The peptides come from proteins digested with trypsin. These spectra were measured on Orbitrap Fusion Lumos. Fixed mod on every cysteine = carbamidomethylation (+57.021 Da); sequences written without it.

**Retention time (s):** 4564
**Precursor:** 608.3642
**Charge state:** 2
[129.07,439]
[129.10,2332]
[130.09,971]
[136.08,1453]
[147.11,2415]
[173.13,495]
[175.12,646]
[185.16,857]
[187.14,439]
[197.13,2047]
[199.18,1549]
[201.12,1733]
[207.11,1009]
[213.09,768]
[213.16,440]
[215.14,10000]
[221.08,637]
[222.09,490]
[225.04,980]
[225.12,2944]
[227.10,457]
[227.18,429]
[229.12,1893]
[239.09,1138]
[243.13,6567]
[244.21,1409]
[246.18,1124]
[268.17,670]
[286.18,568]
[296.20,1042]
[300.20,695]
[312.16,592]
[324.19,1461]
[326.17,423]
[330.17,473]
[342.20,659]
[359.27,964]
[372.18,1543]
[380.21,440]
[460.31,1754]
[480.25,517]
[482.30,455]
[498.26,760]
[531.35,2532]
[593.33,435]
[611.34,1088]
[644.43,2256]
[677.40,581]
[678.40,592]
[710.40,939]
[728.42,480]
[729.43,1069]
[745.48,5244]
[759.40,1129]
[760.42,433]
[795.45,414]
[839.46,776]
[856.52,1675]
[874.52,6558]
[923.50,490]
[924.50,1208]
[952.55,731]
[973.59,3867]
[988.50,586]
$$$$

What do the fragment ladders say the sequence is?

For precursor m/z 608.3642 and charge 2+: neutral mass 1214.714 Da.

The y series is read from the C-terminus and starts from water plus a proton (19.018):
y1 147.11: +128.09 = K
y2 246.18: +99.07 = V
y3 359.27: +113.09 = L/I
y4 460.31: +101.04 = T
y5 531.35: +71.04 = A
y6 644.43: +113.08 = L/I
y7 745.48: +101.05 = T
y8 874.52: +129.04 = E
y9 973.59: +99.07 = V
From the last y ion up to MH+: 242.13 = a gap consistent with E + L/I, or K + N

b ladder as read from the N-terminus, with a proton (1.007) as the base:
b2 243.13: +242.12 = a gap consistent with E + L/I, or K + N
b3 342.20: +99.07 = V

Putting the steps together: <242.12>VETLATLVK. This is not a full sequence. Leu and Ile weigh the same, so both are written L.

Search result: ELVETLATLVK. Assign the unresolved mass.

242.12 = EL (calculated 242.127)
The whole peptide comes to 1214.712 Da, against 1214.714 measured.

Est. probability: 0.99
Fragment annotation: 147.11 is y1, 246.18 is y2, 359.27 is y3, 460.31 is y4, 531.35 is y5, 644.43 is y6, 745.48 is y7, 874.52 is y8, 973.59 is y9, 243.13 is b2, 342.20 is b3, 129.10 is y1-H2O, 130.09 is y1-NH3, 856.52 is y8-H2O, 225.12 is b2-H2O, 324.19 is b3-H2O, 215.14 is a2, 185.16 is internal LV-CO, 201.12 is internal VE-CO, 213.16 is internal LV, 229.12 is internal VE, 268.17 is internal TLA-H2O, 286.18 is internal TLA, 312.16 is internal VET-H2O, 330.17 is internal VET